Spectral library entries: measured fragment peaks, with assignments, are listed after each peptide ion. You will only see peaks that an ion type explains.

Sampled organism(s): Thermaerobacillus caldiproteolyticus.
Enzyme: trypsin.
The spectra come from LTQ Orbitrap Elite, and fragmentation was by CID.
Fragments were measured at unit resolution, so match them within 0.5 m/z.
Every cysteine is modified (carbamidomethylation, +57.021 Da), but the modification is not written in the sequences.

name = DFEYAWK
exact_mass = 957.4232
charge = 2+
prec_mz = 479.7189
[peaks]
147.3 = 25 y1
235.1 = 644 a2
245.0 = 29 b2-H2O
263.0 = 302 b2
333.2 = 107 y2
374.2 = 65 b3-H2O
392.1 = 150 b3
393.2 = 21 b3 M+1
404.2 = 120 y3
405.2 = 36 y3 M+1
470.9 = 290 prec-H2O²⁺
555.3 = 63 b4
556.4 = 17 b4 M+1
567.3 = 430 y4
568.3 = 144 y4 M+1
696.4 = 1000 y5
697.4 = 339 y5 M+1
812.4 = 97 b6
813.5 = 32 b6 M+1
Probability: 99%

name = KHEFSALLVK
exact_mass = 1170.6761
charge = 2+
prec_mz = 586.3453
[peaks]
249.1 = 158 b2-NH3
522.4 = 1000 y9²⁺
577.7 = 202 prec-H2O²⁺
777.5 = 66 y7
906.5 = 121 y8
907.6 = 53 y8 M+1
1043.6 = 60 y9
1044.6 = 24 y9 M+1
Probability: 99%

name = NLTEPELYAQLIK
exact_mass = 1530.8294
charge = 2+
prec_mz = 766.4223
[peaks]
228.2 = 67 b2
311.2 = 157 b3-H2O
329.2 = 49 b3
373.4 = 21 y3
440.3 = 227 b4-H2O
458.3 = 104 b4
459.3 = 30 b4 M+1
501.4 = 39 y4
538.2 = 248 b5-NH3 or y9²⁺
572.5 = 86 y5
573.4 = 27 y5 M+1
735.5 = 136 y6
736.5 = 54 y6 M+1
780.4 = 22 b7-NH3
797.5 = 30 b7
798.5 = 15 b7 M+1
848.6 = 45 y7
849.6 = 21 y7 M+1
943.5 = 19 b8-NH3
960.5 = 31 b8
961.6 = 16 b8 M+1
977.7 = 25 y8
978.7 = 13 y8 M+1
1031.6 = 17 b9
1074.8 = 1000 y9
1075.6 = 773 y9 M+1
1159.7 = 25 b10
1160.6 = 15 b10 M+1
1203.7 = 265 y10
1204.7 = 190 y10 M+1
1272.7 = 18 b11
1273.7 = 13 b11 M+1
1304.8 = 285 y11
1305.8 = 215 y11 M+1
1385.8 = 44 b12
1386.8 = 39 b12 M+1
Probability: 99%